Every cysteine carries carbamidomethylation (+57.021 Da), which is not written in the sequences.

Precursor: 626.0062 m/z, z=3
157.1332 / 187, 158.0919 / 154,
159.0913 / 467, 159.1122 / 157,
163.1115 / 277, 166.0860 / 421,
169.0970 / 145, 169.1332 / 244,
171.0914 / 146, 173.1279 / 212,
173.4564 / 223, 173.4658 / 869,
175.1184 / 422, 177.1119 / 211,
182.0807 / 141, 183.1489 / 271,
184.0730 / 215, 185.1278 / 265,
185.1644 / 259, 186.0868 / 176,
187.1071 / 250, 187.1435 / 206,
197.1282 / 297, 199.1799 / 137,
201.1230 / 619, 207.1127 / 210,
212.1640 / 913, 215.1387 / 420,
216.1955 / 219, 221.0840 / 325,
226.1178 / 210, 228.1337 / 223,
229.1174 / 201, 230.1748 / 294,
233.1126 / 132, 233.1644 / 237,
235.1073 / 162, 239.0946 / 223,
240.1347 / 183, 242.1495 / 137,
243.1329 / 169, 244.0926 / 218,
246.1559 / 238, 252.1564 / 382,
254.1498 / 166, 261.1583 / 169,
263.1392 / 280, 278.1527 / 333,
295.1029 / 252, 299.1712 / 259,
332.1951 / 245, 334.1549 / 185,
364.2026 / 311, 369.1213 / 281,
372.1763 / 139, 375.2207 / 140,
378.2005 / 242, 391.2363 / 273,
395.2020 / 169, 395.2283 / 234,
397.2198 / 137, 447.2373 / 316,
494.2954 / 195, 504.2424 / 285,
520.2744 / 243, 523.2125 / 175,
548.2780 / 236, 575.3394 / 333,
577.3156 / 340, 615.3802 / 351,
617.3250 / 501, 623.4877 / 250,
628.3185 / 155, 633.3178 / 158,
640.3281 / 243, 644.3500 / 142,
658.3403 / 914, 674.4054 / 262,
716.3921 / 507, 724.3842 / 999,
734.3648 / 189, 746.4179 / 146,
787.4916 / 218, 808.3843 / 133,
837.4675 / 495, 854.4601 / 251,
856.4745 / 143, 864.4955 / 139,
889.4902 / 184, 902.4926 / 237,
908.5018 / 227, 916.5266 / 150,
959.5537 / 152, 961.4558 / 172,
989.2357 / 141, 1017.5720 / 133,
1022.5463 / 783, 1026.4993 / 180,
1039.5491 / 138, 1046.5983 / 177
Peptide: VDKIDSPVNAIFWIMK
Est. probability: 0.99
Mods: none
Formula: C88H138N20O23S
Theoretical neutral mass: 1874.9964 Da
Share of listed intensity explained: 27%
Bonds covered: 9 of 15
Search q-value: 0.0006
Ion assignments: y2 (278.1527); y3 (391.2363); y4 (577.3156); y5 (724.3842); y6 (837.4675); y7 (908.5018); y8 (1022.5463); b6 (658.3403); b7++ (378.2005); b8 (854.4601); b10 (1039.5491); b10++ (520.2744); y11-H2O++ (644.3500); b6-H2O (640.3281); a2 (187.1071); int(NAI) (299.1712); int(AIF) (332.1951); int(IFW) (447.2373); W immonium (159.0913)

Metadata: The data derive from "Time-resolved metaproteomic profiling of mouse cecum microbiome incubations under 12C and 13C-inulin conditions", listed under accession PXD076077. For digestion, trypsin was used. Fragment spectra were generated by HCD and measured on Orbitrap Fusion.